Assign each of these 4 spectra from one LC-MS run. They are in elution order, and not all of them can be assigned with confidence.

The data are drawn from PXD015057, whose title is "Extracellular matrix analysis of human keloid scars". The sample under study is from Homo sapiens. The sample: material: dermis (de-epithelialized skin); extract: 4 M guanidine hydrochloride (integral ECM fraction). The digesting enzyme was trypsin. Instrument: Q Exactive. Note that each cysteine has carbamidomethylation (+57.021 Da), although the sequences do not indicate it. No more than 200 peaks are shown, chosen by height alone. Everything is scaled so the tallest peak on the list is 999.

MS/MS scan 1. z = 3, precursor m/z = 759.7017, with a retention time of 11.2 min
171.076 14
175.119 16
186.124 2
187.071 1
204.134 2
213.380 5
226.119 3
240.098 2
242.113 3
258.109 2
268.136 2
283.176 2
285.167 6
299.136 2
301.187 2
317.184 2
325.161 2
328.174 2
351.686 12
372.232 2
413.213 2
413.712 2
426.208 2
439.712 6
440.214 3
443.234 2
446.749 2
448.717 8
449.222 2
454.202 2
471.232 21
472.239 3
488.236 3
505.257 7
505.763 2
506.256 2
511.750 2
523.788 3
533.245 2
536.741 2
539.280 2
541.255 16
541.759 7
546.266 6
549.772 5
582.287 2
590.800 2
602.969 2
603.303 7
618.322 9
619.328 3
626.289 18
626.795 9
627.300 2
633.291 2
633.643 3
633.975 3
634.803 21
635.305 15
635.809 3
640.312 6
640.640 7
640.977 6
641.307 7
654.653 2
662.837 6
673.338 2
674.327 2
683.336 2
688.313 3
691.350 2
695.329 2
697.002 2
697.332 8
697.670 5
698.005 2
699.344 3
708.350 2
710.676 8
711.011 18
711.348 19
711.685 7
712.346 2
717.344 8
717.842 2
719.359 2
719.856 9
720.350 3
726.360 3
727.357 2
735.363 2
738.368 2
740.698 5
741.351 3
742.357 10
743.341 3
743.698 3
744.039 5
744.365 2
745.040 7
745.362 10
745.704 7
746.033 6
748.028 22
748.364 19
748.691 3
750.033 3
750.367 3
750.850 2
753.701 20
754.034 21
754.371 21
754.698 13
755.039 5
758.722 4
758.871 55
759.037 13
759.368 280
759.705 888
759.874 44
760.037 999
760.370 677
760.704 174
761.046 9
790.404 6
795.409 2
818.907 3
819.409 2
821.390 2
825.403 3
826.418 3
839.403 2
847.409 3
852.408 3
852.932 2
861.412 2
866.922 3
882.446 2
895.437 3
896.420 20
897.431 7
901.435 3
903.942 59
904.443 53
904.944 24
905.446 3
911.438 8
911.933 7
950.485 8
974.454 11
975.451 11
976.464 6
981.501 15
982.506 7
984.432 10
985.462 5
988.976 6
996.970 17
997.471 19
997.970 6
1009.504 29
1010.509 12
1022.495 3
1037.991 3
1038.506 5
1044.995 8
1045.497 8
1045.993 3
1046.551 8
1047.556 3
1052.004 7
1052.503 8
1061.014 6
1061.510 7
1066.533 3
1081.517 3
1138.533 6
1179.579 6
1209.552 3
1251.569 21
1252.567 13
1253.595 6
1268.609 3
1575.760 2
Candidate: GARGEP(+15.99)GPTGLP(+15.99)GPP(+15.99)GERGGP(+15.99)GSR, probability 0.70
Peak annotations:
- 171.076: internal-P(+15.99)G
- 175.119: y1
- 187.071: internal-GE
- 240.098: internal-P(+15.99)GS-H2O
- 258.109: internal-P(+15.99)GS
- 268.136: b3-NH3
- 285.167: b3
- 325.161: b4-NH3
- 351.686: y7++
- 439.712: b10-H2O++
- 440.214: b10-H2O++ iso1
- 443.234: a5
- 448.717: b10++
- 449.222: b10++ iso1
- 454.202: b5-NH3
- 471.232: b5
- 472.239: b5 iso1
- 505.257: b11++
- 505.763: b11++ iso1
- 539.280: internal-P(+15.99)GPTGL
- 541.255: y11-NH3++
- 541.759: y11-NH3++ iso1
- 546.266: y6
- 549.772: y11++
- 626.289: y13-NH3++
- 626.795: y13-NH3++ iso1
- 627.300: y13-NH3++ iso2
- 634.803: y13++
- 635.305: y13++ iso1
- 635.809: y13++ iso2
- 691.350: y14++
- 719.856: y15++
- 740.698: y23+++
- 753.701: prec-H2O+++
- 754.034: prec-H2O+++ iso1
- 754.371: prec-H2O+++ iso2
- 759.705: prec+++
- 760.037: prec+++ iso1
- 760.370: prec+++ iso2
- 760.704: prec+++ iso3
- 818.907: y17++
- 819.409: y17++ iso1
- 821.390: b9-H2O
- 839.403: b9
- 847.409: y18++
- 895.437: y19-NH3++
- 896.420: b10
- 897.431: b10 iso1
- 903.942: y19++
- 904.443: y19++ iso1
- 904.944: y19++ iso2
- 905.446: y19++ iso3
- 996.970: y21++
- 997.471: y21++ iso1
- 997.970: y21++ iso2
- 1009.504: b11
- 1010.509: b11 iso1
- 1052.004: b23++
- 1052.503: b23++ iso1
- 1081.517: y11-NH3
- 1138.533: y12-NH3
- 1179.579: b13
- 1251.569: y13-NH3
- 1252.567: y13-NH3 iso1
- 1268.609: y13
- 1575.760: b17

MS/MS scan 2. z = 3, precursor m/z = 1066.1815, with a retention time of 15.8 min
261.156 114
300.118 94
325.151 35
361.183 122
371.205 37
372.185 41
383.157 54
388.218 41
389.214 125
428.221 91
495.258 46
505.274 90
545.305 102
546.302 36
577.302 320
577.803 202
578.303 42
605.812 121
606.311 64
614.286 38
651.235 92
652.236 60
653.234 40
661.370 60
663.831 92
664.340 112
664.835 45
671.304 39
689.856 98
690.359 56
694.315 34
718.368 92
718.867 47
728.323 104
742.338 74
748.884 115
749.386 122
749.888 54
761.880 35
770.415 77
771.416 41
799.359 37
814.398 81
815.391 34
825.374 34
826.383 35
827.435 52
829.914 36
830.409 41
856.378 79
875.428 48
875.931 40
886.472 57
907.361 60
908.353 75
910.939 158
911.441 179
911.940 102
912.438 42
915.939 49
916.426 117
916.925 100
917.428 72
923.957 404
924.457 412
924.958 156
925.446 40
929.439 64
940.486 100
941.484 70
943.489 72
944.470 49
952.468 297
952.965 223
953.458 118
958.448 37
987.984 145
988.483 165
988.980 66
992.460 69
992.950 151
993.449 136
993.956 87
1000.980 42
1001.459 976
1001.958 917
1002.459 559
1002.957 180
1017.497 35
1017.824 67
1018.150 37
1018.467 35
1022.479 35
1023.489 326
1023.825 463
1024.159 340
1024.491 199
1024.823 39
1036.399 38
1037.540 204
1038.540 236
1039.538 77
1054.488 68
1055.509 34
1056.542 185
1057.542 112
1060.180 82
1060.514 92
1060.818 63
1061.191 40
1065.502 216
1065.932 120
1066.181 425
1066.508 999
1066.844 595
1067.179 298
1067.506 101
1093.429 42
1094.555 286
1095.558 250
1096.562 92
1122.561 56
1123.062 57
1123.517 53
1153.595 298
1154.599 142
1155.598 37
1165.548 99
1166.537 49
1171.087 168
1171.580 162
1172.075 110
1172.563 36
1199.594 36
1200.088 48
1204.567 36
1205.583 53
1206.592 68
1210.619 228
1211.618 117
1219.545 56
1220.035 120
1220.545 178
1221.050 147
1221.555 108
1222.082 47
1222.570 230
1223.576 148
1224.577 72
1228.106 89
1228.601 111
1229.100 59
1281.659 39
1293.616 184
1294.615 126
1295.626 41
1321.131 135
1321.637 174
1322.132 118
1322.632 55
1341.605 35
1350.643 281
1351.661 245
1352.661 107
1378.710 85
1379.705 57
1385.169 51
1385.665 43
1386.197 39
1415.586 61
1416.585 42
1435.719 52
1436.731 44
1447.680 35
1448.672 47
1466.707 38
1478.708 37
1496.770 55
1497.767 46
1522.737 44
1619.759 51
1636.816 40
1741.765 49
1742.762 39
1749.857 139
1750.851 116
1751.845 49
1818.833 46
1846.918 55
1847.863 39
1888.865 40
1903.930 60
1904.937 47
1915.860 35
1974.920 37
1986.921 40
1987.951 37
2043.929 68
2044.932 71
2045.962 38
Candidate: no peptide assigned

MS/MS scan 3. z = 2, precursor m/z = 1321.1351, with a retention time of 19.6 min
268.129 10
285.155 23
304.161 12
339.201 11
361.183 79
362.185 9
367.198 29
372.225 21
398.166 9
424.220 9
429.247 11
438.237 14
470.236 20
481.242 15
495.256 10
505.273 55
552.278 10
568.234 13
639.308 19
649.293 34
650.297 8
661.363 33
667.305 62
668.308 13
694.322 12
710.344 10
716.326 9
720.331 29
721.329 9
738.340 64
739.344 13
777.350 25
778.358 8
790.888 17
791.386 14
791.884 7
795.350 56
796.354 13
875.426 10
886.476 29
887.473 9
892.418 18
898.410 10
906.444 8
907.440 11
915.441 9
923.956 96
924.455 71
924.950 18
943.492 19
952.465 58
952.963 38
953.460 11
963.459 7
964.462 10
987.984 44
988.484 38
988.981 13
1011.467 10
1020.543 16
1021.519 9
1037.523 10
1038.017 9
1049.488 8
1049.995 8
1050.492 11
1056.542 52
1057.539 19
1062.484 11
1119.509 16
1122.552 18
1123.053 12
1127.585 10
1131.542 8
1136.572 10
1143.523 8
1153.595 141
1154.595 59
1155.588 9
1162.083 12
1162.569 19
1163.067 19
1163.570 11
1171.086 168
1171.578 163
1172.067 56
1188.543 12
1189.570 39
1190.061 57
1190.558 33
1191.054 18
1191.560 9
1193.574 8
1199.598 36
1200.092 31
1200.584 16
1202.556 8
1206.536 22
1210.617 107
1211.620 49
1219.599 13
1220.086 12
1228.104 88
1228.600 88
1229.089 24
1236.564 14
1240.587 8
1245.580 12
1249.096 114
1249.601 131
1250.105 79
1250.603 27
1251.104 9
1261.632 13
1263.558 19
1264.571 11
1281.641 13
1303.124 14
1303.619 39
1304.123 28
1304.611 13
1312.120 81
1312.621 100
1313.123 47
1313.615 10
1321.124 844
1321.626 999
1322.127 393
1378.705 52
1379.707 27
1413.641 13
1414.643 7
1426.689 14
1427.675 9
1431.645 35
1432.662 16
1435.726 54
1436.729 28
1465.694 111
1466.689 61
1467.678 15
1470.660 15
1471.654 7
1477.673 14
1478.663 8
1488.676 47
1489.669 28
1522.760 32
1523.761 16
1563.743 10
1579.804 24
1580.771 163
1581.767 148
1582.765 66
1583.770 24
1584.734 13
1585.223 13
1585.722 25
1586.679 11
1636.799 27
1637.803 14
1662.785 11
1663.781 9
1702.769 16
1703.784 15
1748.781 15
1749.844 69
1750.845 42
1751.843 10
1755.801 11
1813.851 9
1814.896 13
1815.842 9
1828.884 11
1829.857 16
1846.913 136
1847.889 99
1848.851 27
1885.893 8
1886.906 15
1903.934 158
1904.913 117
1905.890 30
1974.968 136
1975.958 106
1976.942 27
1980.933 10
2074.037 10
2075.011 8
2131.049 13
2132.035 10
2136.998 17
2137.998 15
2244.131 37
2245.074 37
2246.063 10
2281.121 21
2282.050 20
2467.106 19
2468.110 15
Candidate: unidentified

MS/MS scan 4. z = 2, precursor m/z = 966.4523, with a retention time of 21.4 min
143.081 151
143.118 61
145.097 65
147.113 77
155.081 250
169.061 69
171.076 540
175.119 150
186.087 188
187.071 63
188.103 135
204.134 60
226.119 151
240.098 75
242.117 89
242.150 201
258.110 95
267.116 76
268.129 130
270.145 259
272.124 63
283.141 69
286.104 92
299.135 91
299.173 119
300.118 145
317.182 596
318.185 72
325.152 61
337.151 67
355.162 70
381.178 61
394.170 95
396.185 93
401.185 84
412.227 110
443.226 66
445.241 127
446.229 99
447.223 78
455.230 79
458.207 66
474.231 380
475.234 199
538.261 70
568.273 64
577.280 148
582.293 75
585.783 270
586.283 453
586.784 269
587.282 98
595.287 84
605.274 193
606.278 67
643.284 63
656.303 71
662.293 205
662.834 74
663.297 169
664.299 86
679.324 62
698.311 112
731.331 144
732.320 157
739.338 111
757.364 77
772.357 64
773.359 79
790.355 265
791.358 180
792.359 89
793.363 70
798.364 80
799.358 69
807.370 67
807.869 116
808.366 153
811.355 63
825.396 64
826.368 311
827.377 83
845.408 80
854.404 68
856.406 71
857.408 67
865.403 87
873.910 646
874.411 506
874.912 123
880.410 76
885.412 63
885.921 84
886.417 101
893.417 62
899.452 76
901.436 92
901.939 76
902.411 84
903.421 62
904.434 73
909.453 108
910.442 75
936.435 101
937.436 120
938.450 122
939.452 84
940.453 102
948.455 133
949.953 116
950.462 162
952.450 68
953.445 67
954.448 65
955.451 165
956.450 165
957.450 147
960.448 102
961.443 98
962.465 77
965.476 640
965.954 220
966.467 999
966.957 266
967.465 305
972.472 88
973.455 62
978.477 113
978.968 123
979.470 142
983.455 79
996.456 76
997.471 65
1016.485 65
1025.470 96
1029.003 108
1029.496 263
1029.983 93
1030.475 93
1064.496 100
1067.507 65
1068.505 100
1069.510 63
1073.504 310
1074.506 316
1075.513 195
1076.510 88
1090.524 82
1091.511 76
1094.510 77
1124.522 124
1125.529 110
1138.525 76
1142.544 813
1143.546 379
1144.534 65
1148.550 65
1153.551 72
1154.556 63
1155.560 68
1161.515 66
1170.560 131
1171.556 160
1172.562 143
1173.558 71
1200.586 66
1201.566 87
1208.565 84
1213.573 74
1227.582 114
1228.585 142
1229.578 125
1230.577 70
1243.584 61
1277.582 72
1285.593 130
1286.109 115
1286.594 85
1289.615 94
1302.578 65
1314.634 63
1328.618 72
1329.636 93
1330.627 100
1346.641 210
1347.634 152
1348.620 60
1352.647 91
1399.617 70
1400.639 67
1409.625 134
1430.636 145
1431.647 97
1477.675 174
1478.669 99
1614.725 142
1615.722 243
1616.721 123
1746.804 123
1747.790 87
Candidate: GQP(+15.99)GVMGFP(+15.99)GP(+15.99)KGNDGAP(+15.99)GK, probability 0.75
Peak annotations:
- 147.113: y1
- 169.061: b2-NH3
- 186.087: b2
- 204.134: y2
- 270.145: internal-P(+15.99)GV
- 299.135: b3
- 299.173: y3-H2O
- 317.182: y3
- 318.185: y3 iso1
- 401.185: internal-P(+15.99)GVM
- 445.241: y5
- 458.207: internal-P(+15.99)GVMG
- 605.274: internal-P(+15.99)GVMGF
- 606.278: internal-P(+15.99)GVMGF iso1
- 643.284: b7
- 656.303: y7-H2O
- 731.331: y8
- 739.338: y15++
- 790.355: b8
- 791.358: b8 iso1
- 792.359: b8 iso2
- 793.363: b8 iso3
- 808.366: b17++
- 865.403: y18-NH3++
- 873.910: y18++
- 874.411: y18++ iso1
- 874.912: y18++ iso2
- 955.451: y10-NH3
- 956.450: y10-NH3 iso1
- 957.450: y10-NH3 iso2
- 972.472: y10
- 1029.496: y11
- 1142.544: y12
- 1143.546: y12 iso1
- 1201.566: b12
- 1289.615: y13
- 1328.618: y14-H2O
- 1346.641: y14
- 1347.634: y14 iso1
- 1477.675: y15
- 1478.669: y15 iso1
- 1615.722: b17
- 1616.721: b17 iso1
- 1746.804: y18